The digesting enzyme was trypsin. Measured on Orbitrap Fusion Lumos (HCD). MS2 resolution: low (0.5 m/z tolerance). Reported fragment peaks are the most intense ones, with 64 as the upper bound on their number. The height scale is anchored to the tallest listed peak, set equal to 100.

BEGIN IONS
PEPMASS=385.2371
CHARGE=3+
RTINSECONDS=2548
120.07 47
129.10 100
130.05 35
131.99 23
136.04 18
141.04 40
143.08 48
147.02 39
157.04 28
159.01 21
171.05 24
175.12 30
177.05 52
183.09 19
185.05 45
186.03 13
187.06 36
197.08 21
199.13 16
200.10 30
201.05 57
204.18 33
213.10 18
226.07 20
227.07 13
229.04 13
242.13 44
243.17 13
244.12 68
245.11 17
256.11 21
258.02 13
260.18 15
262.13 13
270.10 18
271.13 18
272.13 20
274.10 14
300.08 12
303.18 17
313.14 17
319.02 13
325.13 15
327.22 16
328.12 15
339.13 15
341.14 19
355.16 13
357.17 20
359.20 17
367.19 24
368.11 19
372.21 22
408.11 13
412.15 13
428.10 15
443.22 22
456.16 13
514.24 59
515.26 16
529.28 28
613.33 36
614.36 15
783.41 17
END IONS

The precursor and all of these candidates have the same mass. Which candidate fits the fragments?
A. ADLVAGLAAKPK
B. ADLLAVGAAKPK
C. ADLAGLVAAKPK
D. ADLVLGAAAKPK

Choice C, ADLAGLVAAKPK. How many b and y ions match? 10 for A, 10 for B, 12 for C and 10 for D.

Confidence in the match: 99%
What each peak is: 129.10 -> y1-H2O | 244.12 -> y2 | 514.24 -> y5 | 147.02 -> y1 | 613.33 -> y6 | 187.06 -> b2 | 372.21 -> y3 | 443.22 -> y4 | 159.01 -> a2 | 272.13 -> a3 | 226.07 -> y2-H2O | 271.13 -> b6++ | 783.41 -> y8 | 515.26 -> y5 13C | 614.36 -> y6 13C | 428.10 -> b5 | 456.16 -> b10++ | 262.13 -> b6-H2O++ or y8+++ | 300.08 -> b3